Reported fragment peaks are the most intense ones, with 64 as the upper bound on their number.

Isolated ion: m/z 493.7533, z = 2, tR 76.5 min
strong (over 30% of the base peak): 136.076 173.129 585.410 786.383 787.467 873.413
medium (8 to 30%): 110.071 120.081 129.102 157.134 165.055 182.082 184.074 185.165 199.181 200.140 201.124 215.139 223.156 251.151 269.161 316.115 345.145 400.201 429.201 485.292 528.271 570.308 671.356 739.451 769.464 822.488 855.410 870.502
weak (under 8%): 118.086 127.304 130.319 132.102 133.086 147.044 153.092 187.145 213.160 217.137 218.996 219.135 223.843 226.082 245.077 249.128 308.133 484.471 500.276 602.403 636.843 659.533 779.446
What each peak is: 132.102 is y1+ +L; 269.161 is y2+ +H; 400.201 is y3+ +M; 570.308 is y5+ +GI; 671.356 is y6+ +T; 786.383 is y7+ +D; 873.413 is y8+ +S; 201.124 is b2+ +IS; 855.410 is b8+; 251.151 is y2-H2O+; 173.129 is a2+; 110.071 is imm. H
Best candidate: ISDTGIMHL
Confidence: 0.99
Also possible: none
Calculated mass: 985.4903 Da
Explained intensity: 36%
From protein: F-box/LRR-repeat protein 14 (FBXL14, Q8N1E6)
Taxon: Homo sapiens

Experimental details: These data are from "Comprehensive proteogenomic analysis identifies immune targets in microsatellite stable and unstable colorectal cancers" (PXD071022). Organism: Homo sapiens. Experimental condition: material: primary tumor tissue (colon); clinical group: colorectal adenocarcinoma; extract: HLA class I peptides (W6/32 immunoprecipitation). Enzyme field: none; sample not digested. The instrument was Orbitrap Ascend.